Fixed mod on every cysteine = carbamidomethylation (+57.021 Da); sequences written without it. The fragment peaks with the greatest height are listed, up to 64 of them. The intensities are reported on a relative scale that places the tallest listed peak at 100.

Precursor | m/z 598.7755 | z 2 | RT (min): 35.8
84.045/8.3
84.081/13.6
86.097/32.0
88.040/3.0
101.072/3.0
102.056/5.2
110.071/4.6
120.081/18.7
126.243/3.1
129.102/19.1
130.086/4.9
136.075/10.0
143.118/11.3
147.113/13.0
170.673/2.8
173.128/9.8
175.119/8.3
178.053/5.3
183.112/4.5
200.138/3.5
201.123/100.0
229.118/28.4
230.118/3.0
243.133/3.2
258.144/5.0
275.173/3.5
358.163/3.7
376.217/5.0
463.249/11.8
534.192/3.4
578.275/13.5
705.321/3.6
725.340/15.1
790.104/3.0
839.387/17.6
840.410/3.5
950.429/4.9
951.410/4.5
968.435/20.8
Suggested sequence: DIENFN[+0.9840]STQK
Probability correct: 0.98
Modified residues: deamidation on N6; Formula: C50H77N13O21; Mass error: +0.6 ppm; Cleavages seen: 8 of 9; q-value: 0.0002; From protein: Afamin (AFM, P43652); Taxon: Homo sapiens; Precursor neutral mass: 1195.536 Da; Order not shown by the fragments: D1-I2
Annotated peaks: [(84.045, "E-H2O immonium"), (84.081, "K-NH3 immonium"), (86.097, "L/I immonium"), (88.040, "a1"), (101.072, "Q immonium"), (102.056, "E immonium"), (120.081, "F immonium"), (129.102, "y1-H2O"), (130.086, "y1-NH3"), (147.113, "y1"), (201.123, "a2"), (229.118, "b2"), (243.133, "int IE"), (258.144, "y2-NH3"), (275.173, "y2"), (358.163, "b3"), (376.217, "y3"), (463.249, "y4"), (578.275, "y5"), (725.340, "y6"), (839.387, "y7"), (950.429, "y8-H2O"), (951.410, "y8-NH3"), (968.435, "y8")]

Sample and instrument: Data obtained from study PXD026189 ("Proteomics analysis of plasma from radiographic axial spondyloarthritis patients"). Biological source: Homo sapiens. Protein cleavage by trypsin. Measurements were performed with Q Exactive HF as the instrument.